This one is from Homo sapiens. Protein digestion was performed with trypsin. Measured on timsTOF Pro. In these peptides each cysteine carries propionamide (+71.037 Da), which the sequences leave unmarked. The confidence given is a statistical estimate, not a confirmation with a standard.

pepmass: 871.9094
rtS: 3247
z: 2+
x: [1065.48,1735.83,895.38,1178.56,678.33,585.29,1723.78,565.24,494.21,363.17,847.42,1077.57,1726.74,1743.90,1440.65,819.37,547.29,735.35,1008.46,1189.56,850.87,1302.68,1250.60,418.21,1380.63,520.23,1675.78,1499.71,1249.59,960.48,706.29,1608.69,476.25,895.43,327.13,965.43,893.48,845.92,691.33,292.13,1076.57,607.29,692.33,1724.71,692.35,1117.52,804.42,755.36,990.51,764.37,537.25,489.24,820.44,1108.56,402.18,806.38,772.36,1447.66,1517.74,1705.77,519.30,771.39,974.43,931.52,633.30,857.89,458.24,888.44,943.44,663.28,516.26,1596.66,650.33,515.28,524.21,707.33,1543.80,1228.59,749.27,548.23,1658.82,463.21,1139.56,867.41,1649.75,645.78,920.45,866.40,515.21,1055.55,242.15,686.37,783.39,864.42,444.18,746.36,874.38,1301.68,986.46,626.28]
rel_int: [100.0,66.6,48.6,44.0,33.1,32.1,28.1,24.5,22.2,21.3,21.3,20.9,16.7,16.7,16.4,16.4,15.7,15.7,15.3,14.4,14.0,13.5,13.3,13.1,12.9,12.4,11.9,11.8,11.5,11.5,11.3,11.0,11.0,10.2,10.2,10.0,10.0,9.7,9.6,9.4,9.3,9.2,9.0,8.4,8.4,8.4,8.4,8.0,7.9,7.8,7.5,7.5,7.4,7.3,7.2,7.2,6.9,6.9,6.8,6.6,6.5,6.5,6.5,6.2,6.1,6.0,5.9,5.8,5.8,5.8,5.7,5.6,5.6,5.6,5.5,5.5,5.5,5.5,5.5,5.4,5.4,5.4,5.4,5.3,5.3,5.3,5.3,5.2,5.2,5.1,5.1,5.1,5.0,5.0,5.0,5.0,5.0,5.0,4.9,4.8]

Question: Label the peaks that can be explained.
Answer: y5 (476.25); y6 +A (547.29); y8 +CC (895.38); y9 +I (1008.46); y10 +G (1065.48); y11 +L (1178.56); y12 +A (1249.59); y13 +M (1380.63); b3 +YGA (292.13); b4 +A (363.17); b5 +M (494.21); b6 +A (565.24); b7 +L (678.33); b8 +G (735.35); y5-H2O (458.24); a6 (537.25); a7 (650.33); int. ALG (242.15); y12+i (1250.60)

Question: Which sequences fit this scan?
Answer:
  YGAAMALGICCAGTGNK - high